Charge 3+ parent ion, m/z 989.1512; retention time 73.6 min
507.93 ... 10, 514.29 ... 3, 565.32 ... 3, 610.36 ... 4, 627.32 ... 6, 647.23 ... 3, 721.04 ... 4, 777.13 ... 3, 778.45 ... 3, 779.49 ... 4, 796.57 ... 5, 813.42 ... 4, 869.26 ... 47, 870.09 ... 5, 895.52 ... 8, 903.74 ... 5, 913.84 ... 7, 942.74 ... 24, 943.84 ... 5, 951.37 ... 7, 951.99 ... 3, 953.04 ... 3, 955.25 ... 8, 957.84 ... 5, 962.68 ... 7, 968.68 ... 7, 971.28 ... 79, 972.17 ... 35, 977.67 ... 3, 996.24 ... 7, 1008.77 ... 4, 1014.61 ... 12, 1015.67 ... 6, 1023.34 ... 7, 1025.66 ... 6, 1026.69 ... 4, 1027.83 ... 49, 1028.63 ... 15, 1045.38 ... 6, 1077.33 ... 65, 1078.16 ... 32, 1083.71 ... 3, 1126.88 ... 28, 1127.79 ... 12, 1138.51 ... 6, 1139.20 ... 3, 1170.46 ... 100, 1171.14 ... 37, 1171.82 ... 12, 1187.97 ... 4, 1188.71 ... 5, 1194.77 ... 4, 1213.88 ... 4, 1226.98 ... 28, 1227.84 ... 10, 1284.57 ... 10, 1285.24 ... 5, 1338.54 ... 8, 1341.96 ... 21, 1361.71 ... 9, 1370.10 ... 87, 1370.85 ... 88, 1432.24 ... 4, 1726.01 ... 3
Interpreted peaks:
- y8, 1014.61
- y8^2, 507.93
- y9^2 +D, 565.32
- y14^2, 869.26
- y15^2 +M[+15.9949], 942.74
- y16^2 +G, 971.28
- y17^2 +I, 1027.83
- y18^2 +V, 1077.33
- y19^2 +V, 1126.88
- y20^2 +S, 1170.46
- y21^2 +I, 1226.98
- y22^2 +D, 1284.57
- y24^2 +GN, 1370.10
- b5, 514.29
- b6 +I, 627.32
- b8 +SV, 813.42
- b10 +VI, 1025.66
- b6-NH3, 610.36
- b9-NH3, 895.52
- y8 13C, 1015.67
- b10 13C, 1026.69
Best hit: NIGNDISVVIGM[+15.9949]PSLFYDPENVDERR
Probability: 99%
Formula: C128H201N35O44S; Calculated mass: 2964.4287 Da; Precursor mass error: +1.0 ppm; Intensity explained: 57%; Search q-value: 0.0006; Measured neutral mass: 2964.432 Da

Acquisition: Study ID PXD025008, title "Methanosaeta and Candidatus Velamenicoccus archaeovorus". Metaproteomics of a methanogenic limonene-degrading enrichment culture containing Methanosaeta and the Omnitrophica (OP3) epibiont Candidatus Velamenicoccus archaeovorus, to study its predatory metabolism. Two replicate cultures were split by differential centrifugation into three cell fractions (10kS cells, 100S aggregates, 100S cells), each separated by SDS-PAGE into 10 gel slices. The peptides result from digestion with trypsin. Mass spectrometer LTQ Orbitrap Velos, fragmentation CID. Fragments were measured at unit resolution, so match them within 0.5 m/z.